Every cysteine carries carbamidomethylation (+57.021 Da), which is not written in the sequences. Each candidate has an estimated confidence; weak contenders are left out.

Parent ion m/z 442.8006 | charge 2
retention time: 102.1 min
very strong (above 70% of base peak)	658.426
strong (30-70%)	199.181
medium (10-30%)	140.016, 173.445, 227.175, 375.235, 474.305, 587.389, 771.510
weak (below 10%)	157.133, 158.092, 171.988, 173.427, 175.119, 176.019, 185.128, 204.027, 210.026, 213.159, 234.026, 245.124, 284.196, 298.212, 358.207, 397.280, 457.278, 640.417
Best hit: ILALVLSR, firm
Elemental formula: C41H77N11O10
Calculated mass: 883.5855 Da
Explained intensity: 86%
Bonds covered: 6 of 7
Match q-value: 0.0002
Protein: Coiled-coil domain containing 185 (Ccdc185, Q3V118)
Taxon: Mus musculus
Observed mass: 883.587 Da
Peaks accounted for:
m/z 658.426: y6
m/z 199.181: a2
m/z 771.510: y7
m/z 474.305: y4
m/z 587.389: y5
m/z 227.175: b2
m/z 375.235: y3
m/z 284.196: internal-ALV
m/z 175.119: y1
m/z 298.212: b3
m/z 185.128: internal-LA
m/z 358.207: y3-NH3
m/z 245.124: y2-NH3
m/z 157.133: internal-LA-CO
m/z 640.417: y6-H2O
m/z 213.159: internal-LV
m/z 457.278: y4-NH3
m/z 158.092: y1-NH3
m/z 397.280: internal-LALV

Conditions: Sample species: Mus musculus. Protease for the digest: trypsin. Fragmentation | HCD.